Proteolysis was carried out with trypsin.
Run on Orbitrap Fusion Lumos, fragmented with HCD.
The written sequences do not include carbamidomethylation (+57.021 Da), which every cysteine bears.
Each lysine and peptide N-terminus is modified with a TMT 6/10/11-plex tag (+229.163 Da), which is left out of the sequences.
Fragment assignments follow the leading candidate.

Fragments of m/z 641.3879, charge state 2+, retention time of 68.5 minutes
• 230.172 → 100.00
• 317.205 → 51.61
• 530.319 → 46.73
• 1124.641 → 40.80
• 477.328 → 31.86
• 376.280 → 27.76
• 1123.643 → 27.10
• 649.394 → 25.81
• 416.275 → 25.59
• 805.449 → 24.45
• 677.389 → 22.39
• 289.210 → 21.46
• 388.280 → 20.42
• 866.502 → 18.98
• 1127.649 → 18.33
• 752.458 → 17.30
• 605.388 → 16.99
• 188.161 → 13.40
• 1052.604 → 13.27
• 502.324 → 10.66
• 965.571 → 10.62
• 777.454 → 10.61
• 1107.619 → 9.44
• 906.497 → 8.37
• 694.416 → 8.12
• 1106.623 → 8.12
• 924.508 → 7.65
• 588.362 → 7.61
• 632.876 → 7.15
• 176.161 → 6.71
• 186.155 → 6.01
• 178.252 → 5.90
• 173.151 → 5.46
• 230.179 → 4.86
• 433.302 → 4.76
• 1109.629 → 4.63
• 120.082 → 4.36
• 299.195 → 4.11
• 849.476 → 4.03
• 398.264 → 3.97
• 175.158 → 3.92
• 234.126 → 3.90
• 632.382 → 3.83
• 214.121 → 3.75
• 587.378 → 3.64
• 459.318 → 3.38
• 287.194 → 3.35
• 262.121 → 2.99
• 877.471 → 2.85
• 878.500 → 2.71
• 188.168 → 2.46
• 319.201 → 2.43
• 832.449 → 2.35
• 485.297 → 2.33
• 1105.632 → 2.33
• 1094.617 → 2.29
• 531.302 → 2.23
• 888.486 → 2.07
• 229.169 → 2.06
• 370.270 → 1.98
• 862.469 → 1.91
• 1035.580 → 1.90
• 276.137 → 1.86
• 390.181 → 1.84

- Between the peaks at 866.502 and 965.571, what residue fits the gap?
  Subtraction gives 99.069, which matches the residue mass of valine (V) (99.068).

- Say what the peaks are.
  - 376.28: y(1) +K
- 477.33: y(2) +T
- 605.39: y(3) +Q
- 752.46: y(4) +F
- 866.50: y(5) +N
- 965.57: y(6) +V
- 317.21: b(1) +S
- 416.28: b(2) +V
- 530.32: b(3) +N
- 677.39: b(4) +F
- 805.45: b(5) +Q
- 906.50: b(6) +T
- 459.32: y(2)-H2O
- 587.38: y(3)-H2O
- 588.36: y(3)-NH3
- 849.48: y(5)-NH3
- 398.26: b(2)-H2O
- 888.49: b(6)-H2O
- 289.21: a(1)
- 388.28: a(2)
- 502.32: a(3)
- 649.39: a(4)
- 777.45: a(5)
- 878.50: a(6)
- 632.38: parent-H2O(2+)
- 632.88: parent-NH3(2+)
- 214.12: int(VN)
- 234.13: int(NF-CO)
- 262.12: int(NF)
- 276.14: int(FQ)
- 390.18: int(NFQ)
- 120.08: immonium F
- 230.17: whole tag

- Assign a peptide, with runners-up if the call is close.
  1. SVNFQTK (prob. 0.99)

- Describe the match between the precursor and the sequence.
  The computed m/z is 641.3820; the error is therefore +9.2 ppm.